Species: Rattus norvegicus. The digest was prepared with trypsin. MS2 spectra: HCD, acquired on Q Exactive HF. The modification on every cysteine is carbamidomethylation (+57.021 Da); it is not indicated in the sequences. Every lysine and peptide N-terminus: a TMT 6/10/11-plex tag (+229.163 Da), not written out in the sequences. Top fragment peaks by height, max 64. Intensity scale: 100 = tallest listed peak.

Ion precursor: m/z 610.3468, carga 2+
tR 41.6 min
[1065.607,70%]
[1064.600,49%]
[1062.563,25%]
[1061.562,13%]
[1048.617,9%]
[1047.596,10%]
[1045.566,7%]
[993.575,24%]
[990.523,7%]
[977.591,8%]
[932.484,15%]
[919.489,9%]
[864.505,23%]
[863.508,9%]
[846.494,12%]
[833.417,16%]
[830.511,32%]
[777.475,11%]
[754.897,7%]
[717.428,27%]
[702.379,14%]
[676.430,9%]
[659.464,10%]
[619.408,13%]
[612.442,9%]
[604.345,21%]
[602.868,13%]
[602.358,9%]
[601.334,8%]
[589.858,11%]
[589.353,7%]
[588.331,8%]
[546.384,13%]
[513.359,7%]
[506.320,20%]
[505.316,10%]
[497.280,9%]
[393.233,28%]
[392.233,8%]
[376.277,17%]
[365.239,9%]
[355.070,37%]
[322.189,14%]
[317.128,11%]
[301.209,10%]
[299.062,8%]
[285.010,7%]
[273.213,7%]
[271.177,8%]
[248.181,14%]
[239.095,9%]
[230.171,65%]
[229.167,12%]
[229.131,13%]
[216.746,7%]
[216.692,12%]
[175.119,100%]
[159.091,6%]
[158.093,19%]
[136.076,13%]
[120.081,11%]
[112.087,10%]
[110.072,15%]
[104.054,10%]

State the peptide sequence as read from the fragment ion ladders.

With a charge of 2+, the precursor at m/z 610.3468 amounts to 1218.679 Da as a neutral molecule.

b series from the N-terminal end, starting value H+ (1.007):
b1 301.209: +300.202 = A with the terminal +229.16
b3 601.334: +300.125 = a gap that may be H + Y, or N + W (this step gives no order)
b4 702.379: +101.045 = T
b5 833.417: +131.038 = M
b6 932.484: +99.067 = V
b7 1045.566: +113.082 = L/I
Subtract the last b ion from the whole peptide (MH+, less water): 156.11 = R

So far the sequence reads A{300.125}TMVLR, with masses in place of the unread parts. Leu and Ile weigh the same, so both are written L.

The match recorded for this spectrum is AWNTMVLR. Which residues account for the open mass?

The gap of 300.125 is WN, calculated 300.122.
The peptide's calculated mass is 1218.675 Da.

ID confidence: confident, 99%
Matched peaks: 104.054 -> immonium M, 112.087 -> immonium R-NH3, 158.093 -> y1-NH3, 159.091 -> immonium W, 175.119 -> y1, 230.171 -> tag ion, 271.177 -> y2-NH3, 273.213 -> a1, 301.209 -> b1, 601.334 -> b3, 702.379 -> b4, 833.417 -> b5, 919.489 -> y7, 932.484 -> b6, 1045.566 -> b7